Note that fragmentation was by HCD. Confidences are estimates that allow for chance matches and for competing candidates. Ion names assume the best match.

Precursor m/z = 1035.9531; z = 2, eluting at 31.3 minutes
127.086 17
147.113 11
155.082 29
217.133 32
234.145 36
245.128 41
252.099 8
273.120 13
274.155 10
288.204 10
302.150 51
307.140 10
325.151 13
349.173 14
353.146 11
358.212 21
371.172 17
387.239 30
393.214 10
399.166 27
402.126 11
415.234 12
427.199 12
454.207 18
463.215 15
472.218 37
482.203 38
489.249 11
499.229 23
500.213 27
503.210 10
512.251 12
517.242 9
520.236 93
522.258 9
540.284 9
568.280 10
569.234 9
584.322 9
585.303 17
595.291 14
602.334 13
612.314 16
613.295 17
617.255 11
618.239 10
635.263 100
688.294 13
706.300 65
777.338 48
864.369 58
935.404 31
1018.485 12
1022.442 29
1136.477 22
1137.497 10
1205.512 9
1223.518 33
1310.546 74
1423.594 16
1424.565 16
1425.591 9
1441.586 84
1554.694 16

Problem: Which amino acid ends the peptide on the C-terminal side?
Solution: Lysine, i.e. K.

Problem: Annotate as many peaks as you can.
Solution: 147.113: y1, 234.145: y2, 349.173: y3, 463.215: y4, 520.236: y5, 635.263: y6, 706.300: y7, 777.338: y8, 864.369: y9, 935.404: y10, 1022.442: y11, 1136.477: y12, 1223.518: y13, 1310.546: y14, 1441.586: y15, 273.120: b3, 517.242: b5, 503.210: y5-NH3, 617.255: y6-H2O, 618.239: y6-NH3, 688.294: y7-H2O, 1205.512: y13-H2O, 1424.565: y15-NH3, 353.146: b4-NH3, 499.229: b5-H2O, 500.213: b5-NH3, 612.314: b6-H2O, 613.295: b6-NH3, 489.249: a5, 127.086: GP-CO internal, 155.082: GP internal, 217.133: PF-CO internal, 245.128: PF internal, 302.150: GPF internal, 358.212: PFI internal, 402.126: N(+0.98)GND internal, 415.234: GPFI internal

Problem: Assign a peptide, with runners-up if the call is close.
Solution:
#1 TNGPFIMSSNSASAAN(+0.98)GNDSK - very strong, 99%

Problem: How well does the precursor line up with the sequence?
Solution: The theoretical m/z is 1035.9553, which gives an error of -2.1 ppm.

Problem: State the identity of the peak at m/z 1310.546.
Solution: The ion y14 accounts for m/z 1310.546: the last 14 residues (SSNSASAANGNDSK), charge 1+.